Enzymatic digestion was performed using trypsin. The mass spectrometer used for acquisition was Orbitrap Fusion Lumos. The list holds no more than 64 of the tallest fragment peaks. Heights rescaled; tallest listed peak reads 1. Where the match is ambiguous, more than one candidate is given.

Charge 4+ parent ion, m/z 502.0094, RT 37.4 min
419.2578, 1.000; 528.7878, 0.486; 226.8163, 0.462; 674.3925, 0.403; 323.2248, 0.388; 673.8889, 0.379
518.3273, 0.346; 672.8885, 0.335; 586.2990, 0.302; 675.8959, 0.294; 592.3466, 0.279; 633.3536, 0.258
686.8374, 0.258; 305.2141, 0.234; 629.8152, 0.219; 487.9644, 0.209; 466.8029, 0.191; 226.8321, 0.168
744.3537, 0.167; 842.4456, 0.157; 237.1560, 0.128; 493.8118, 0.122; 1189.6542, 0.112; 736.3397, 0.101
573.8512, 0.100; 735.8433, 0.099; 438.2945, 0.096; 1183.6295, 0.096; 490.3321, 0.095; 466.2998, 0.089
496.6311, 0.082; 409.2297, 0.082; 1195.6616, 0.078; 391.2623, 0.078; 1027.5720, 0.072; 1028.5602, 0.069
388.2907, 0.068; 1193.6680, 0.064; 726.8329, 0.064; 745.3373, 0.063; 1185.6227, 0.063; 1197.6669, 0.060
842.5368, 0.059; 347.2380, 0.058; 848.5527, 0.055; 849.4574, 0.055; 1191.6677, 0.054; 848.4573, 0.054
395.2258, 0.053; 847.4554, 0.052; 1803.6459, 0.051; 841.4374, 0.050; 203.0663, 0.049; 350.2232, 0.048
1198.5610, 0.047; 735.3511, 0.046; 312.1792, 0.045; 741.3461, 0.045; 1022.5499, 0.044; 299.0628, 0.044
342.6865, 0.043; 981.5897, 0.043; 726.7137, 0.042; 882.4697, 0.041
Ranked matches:
1. (tmtpro)-NVDNSDSYLRQPHR	secure, 99%
Chemical formula: C78[13C]7H134N26[15N]2O28
Calculated mass: 2004.0098 Da
Fragment annotation: 312.1792: y2, 409.2297: y3, 528.7878: y8(2+), 586.2990: y9(2+), 629.8152: y10(2+), 686.8374: y11(2+), 744.3537: y12(2+), 419.2578: b1, 518.3273: b2, 633.3536: b3, 395.2258: y6-17(2+), 735.3511: y12-18(2+), 735.8433: y12-17(2+), 391.2623: a1, 490.3321: a2, 305.2141: cleaved tag, 736.3397: y12-17(2+) iso1